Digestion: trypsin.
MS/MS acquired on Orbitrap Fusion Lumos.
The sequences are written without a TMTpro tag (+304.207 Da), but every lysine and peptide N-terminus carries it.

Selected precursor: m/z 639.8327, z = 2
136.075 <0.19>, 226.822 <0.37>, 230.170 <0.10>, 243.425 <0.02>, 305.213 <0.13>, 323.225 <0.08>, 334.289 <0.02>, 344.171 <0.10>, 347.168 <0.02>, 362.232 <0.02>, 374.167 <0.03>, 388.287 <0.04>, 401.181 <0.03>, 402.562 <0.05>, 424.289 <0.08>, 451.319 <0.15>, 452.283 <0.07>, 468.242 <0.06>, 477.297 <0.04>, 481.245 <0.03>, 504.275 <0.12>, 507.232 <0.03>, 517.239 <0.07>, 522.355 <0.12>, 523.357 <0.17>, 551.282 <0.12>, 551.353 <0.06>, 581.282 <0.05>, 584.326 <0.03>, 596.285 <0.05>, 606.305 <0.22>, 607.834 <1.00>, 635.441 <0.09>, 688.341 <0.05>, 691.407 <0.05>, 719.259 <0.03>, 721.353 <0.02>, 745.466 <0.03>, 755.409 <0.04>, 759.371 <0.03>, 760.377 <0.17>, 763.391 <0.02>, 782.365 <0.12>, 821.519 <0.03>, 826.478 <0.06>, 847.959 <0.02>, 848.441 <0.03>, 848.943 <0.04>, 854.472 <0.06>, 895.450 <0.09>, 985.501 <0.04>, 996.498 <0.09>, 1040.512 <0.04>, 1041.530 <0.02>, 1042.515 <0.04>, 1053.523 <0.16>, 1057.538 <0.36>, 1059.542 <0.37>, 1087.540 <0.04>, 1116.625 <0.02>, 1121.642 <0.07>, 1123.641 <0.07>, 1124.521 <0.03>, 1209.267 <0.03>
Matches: {"FVM(ox)GYWR": "90%"}
Chemical formula: C55[13C]7H88N12[15N]2O13S; Precursor mass error: -3.4 ppm; Intensity explained: 34%; Backbone bonds with an ion: 4 of 6; Measured neutral mass: 1277.651 Da
Identified fragments: y4 at 581.282 | b1 at 452.283 | b2 at 551.353 | b4 at 755.409 | y2-NH3 at 344.171 | y3-NH3 at 507.232 | y6-CH4SO at 763.391 | b4-CH4SO at 691.407 | b5-CH4SO at 854.472 | a1 at 424.289 | a2 at 523.357 | precursor-CH4SO(2+) at 607.834 | imm Y at 136.075 | cleaved tag at 305.213